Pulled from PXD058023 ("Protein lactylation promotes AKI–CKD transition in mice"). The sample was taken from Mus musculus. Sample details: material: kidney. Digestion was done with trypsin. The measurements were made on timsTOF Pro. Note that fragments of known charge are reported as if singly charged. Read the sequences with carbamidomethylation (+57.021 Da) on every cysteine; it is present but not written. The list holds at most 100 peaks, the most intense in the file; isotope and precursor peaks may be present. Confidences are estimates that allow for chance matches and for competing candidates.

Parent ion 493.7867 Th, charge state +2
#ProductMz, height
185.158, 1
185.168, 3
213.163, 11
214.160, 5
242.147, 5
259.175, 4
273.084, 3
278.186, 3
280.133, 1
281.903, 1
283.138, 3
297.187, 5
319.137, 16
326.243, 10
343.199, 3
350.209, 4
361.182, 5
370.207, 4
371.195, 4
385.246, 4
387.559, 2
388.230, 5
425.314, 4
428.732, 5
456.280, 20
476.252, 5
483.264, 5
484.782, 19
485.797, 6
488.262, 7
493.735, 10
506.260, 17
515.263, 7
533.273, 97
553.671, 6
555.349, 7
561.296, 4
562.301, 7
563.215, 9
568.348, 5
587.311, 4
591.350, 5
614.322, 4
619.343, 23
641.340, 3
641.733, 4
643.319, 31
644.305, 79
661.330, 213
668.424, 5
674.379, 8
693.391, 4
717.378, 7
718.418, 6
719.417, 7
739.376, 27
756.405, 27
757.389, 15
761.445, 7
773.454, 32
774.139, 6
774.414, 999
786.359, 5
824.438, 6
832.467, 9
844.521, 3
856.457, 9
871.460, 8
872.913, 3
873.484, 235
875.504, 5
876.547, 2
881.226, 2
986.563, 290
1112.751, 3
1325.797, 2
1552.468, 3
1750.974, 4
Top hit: IVLQK[hydroxyisobutyryl]YH
Reliability: weak
Competing matches: IVIQK[hydroxyisobutyryl]YH (weak)
Fragment annotation, assuming the first: 213.163 = b2, 242.147 = int. LQ, 319.137 = y2, 326.243 = b3, 343.199 = int. QK[hydroxyisobutyryl], 428.732 = y6-17^2, 456.280 = int. LQK[hydroxyisobutyryl], 484.782 = precursor-18^2, 506.260 = int. QK[hydroxyisobutyryl]Y, 515.263 = y3-18, 533.273 = y3, 555.349 = int. VLQK[hydroxyisobutyryl], 619.343 = int. LQK[hydroxyisobutyryl]Y, 643.319 = y4-18, 644.305 = y4-17, 661.330 = y4, 757.389 = y5-17, 774.414 = y5, 856.457 = y6-17, 873.484 = y6, 986.563 = precursor